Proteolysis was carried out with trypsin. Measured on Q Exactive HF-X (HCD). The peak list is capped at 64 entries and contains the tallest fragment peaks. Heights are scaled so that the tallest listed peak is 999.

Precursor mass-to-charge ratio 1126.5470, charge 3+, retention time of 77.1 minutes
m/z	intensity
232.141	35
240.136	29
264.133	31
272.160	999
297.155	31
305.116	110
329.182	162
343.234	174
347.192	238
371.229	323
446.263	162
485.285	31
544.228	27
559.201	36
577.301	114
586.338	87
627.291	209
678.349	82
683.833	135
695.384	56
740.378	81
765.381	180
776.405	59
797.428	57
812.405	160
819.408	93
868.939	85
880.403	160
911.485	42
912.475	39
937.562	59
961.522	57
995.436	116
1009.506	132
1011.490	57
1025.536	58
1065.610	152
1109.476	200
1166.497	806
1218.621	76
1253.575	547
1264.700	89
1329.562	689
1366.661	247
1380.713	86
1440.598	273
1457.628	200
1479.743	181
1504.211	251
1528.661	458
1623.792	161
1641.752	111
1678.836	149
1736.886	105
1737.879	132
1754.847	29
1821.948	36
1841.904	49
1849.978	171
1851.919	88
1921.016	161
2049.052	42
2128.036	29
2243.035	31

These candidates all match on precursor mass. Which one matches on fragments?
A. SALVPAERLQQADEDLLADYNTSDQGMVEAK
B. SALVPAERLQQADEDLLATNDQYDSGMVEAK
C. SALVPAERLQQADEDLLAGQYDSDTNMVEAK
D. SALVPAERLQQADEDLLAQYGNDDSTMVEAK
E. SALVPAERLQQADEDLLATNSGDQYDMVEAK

Chosen: D (SALVPAERLQQADEDLLAQYGNDDSTMVEAK). Ion matches (b and y): 19 for A, 19 for B, 20 for C, 27 for D and 19 for E.

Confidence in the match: near certain, 99%
Peak annotations:
m/z 347.19: y3 +EAK
m/z 446.26: y4 +V
m/z 577.30: y5 +M
m/z 678.35: y6 +T
m/z 765.38: y7 +S
m/z 880.40: y8 +D
m/z 995.44: y9 +D
m/z 1109.48: y10 +N
m/z 1166.50: y11 +G
m/z 1329.56: y12 +Y
m/z 1457.63: y13 +Q
m/z 1528.66: y14 +A
m/z 1641.75: y15 +L
m/z 1754.85: y16 +L
m/z 1504.21: y27++
m/z 272.16: b3 +SAL
m/z 371.23: b4 +V
m/z 937.56: b9
m/z 1065.61: b10 +Q
m/z 1264.70: b12 +QA
m/z 1623.79: b15 +DED
m/z 812.41: b15++
m/z 1736.89: b16 +L
m/z 868.94: b16++
m/z 1849.98: b17 +L
m/z 1921.02: b18 +A
m/z 2049.05: b19 +Q
m/z 329.18: y3-H2O
m/z 1440.60: y13-NH3
m/z 343.23: a4
m/z 695.38: internal-PAERLQ
m/z 1737.88: b16 isotope